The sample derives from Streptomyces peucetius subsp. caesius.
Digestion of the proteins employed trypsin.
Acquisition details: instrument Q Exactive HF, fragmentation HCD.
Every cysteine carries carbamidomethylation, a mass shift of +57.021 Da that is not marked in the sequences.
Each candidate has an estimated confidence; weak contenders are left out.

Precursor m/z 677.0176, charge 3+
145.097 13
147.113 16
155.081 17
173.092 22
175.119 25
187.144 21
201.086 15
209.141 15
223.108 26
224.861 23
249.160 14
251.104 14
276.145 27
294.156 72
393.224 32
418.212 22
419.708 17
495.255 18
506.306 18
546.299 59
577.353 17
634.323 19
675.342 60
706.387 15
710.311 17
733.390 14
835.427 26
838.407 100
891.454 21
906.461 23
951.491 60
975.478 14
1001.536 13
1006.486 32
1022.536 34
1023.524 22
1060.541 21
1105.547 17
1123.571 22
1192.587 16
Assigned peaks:
  147.113 y1
  546.299 y5
  675.342 y6
  838.407 y7
  419.708 y7 2+
  951.491 y8
  1022.536 y9
  1123.571 y10
  294.156 b3
  393.224 b4
  506.306 b5
  577.353 b6
  706.387 b7
  835.427 b8
  418.212 b8 2+
  906.461 b9
  1105.547 y10-H2O
  276.145 b3-H2O
  495.255 b10-H2O 2+
  1060.541 b11-H2O
  145.097 int AT-CO
  155.081 int AT-H2O
  173.092 int AT
  201.086 int AE
Matches:
* GVHVLAEEATALYEGARDK	0.99
Modifications: none | Theoretical neutral mass: 2028.0276 Da | Error: +1.7 ppm | Explained intensity: 71% | Backbone bonds with an ion: 13 of 18 | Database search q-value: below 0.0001 | Measured neutral mass: 2028.031 Da | Order not fixed by the main ion series: G1-H3, G15-D18